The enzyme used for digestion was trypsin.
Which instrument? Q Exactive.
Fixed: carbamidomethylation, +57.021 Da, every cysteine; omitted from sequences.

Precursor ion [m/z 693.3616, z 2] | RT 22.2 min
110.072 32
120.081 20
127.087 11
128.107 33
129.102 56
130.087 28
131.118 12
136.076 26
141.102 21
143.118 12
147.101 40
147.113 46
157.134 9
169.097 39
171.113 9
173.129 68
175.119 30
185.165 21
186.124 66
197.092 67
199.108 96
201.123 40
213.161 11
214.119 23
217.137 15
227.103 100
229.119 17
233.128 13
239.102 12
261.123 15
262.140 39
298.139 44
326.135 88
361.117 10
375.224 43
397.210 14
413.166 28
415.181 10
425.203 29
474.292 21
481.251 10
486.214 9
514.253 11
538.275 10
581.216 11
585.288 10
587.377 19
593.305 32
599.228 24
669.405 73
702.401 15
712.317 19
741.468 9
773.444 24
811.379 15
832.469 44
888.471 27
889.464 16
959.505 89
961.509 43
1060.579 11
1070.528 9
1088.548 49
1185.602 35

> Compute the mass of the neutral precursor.
Computed: 1384.709 Da. Method: (m/z − 1.00728) × 2.

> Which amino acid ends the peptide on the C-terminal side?
K, lysine.

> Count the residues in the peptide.
Its length is 13 residues.

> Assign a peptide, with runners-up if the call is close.
* VTPEADADLVLDK [0.99]

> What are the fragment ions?
959.505 = y9; 173.129 = a2; 129.102 = y1-H2O; 1088.548 = y10; 147.113 = y1; 298.139 = int(PEA); 375.224 = y3; 201.123 = b2; 262.140 = y2; 1185.602 = y11; 593.305 = y11^2+; 413.166 = int(PEAD); 130.087 = y1-NH3; 888.471 = y8; 773.444 = y7; 599.228 = int(PEADAD); 474.292 = y4; 587.377 = y5; 702.401 = y6; 415.181 = int(DADL); 1070.528 = y10-H2O

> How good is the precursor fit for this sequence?
Taking 693.3616 as the calculated m/z, the error equals +0.1 ppm.